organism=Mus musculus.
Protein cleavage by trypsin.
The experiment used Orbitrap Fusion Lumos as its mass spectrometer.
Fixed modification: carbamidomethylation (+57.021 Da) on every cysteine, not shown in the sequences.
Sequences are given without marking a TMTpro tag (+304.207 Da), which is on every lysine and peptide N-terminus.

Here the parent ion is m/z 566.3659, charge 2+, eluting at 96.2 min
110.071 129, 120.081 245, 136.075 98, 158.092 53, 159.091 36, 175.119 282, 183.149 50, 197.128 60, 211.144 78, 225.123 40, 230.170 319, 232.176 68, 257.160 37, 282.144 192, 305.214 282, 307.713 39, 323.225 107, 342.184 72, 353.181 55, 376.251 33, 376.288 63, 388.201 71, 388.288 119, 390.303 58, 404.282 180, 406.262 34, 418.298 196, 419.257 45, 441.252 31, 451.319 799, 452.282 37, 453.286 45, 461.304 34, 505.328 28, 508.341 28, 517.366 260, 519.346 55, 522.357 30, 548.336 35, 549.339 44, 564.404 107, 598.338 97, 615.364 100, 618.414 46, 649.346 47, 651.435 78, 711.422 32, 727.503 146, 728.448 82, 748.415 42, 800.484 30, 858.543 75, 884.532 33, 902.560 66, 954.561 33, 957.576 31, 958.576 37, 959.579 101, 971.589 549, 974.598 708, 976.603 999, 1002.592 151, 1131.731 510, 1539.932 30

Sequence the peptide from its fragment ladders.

The precursor at m/z 566.3659, charge 2+, has a neutral mass of 1130.717 Da.

y series | from C-terminus | start H2O + H+ (19.018):
y1 175.119: +156.101 = R
y ion 615.364: +440.245 = a gap that this step does not resolve
y ion 728.448: +113.084 = L/I
Delta (MH+ - last y): 403.28 = V with the terminal +304.21

The b ladder begins at 1.007 (a proton) and is read from the N-terminus:
b1 404.282: +403.275 = V with the terminal +304.21
b2 517.366: +113.084 = L/I
b4 727.503: +210.137 = a gap, perhaps L/I + P
b5 858.543: +131.040 = M
Delta mass, final b ion to full peptide (MH+ minus water): 255.17 = a gap, perhaps R + V

From b 858.543, y 175.119 and the neutral mass: 99.07 = V

Putting the steps together: VL[210.137 Da]MVR. This is not a full sequence. L = Leu or Ile.

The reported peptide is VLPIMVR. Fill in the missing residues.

210.137 = PI (calculated 210.137)
Calculated mass 1130.717 Da; observed 1130.717 Da.

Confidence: 98%
Matched peaks:
175.119 y1
615.364 y5
728.448 y6
404.282 b1
517.366 b2
727.503 b4
858.543 b5
158.092 y1-NH3
257.160 y2-NH3
388.201 y3-NH3
598.338 y5-NH3
711.422 y6-NH3
376.288 a1
305.214 whole tag